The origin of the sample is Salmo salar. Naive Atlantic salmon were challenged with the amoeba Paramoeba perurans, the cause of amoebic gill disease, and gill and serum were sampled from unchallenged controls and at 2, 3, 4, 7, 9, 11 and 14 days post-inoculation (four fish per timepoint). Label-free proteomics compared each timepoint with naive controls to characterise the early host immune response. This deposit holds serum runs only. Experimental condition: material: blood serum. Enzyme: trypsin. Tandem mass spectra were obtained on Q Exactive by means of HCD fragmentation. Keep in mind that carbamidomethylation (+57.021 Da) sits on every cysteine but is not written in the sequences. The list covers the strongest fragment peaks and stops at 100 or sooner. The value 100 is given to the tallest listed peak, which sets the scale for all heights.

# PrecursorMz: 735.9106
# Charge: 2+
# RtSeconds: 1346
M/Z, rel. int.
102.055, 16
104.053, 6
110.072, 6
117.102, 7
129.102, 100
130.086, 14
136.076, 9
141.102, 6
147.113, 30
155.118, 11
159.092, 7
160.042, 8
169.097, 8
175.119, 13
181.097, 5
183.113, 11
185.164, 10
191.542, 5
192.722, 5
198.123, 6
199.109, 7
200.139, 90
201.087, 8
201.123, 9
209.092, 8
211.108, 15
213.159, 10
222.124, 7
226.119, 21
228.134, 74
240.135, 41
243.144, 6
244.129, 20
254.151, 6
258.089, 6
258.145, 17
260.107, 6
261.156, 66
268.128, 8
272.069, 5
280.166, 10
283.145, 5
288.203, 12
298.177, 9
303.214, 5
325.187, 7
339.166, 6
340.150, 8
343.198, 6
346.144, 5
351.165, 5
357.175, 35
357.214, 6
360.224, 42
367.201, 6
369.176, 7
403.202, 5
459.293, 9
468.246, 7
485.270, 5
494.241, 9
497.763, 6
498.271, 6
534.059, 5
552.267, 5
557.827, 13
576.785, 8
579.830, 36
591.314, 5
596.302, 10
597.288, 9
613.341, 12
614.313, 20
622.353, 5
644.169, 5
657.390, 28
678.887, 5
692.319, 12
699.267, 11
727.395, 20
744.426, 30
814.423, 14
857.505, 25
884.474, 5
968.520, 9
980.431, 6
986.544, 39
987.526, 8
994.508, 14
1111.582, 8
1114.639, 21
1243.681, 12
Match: NLEKEISPTVVNK (0.99)
Molecular formula: C64H111N17O22; Monoisotopic mass: 1469.8090 Da; Error: -1.6 ppm; Bond coverage: 11 of 12; From protein: Heparin cofactor 2 (LOC106580206, A0A1S3NM66); Residues: 382-394; Protein's organism: Salmo salar; Observed mass: 1469.807 Da; Order not fixed by the main ion series: P8-T9
Assigned peaks: y1-H2O at 129.10, a2 at 200.14, b2 at 228.13, y2 at 261.16, y3 at 360.22, int EK-H2O at 240.14, y9 at 986.54, b3 at 357.18, y7 at 744.43, y1 at 147.11, y6 at 657.39, y8 at 857.51, y10 at 1114.64, y2-NH3 at 244.13, b6 at 727.40, b5 at 614.31, int EK at 258.15, imm(E) at 102.06, b2-NH3 at 211.11, y1-NH3 at 130.09, b7 at 814.42, b9-H2O at 994.51, y10²⁺ at 557.83, y11 at 1243.68, y11-H2O²⁺ at 613.34, int IS-H2O at 183.11, int ISP-H2O at 280.17, b5-H2O at 596.30, y4 at 459.29, int IS at 201.12, b5-NH3 at 597.29, int ISP at 298.18, b3-NH3 at 340.15, b10 at 1111.58, int PT at 199.11, b4-NH3 at 468.25, b9-H2O²⁺ at 497.76, y2-H2O at 243.14, b3-H2O at 339.17, y3-NH3 at 343.20, y12²⁺ at 678.89, y11²⁺ at 622.35, b4 at 485.27, int PT-H2O at 181.10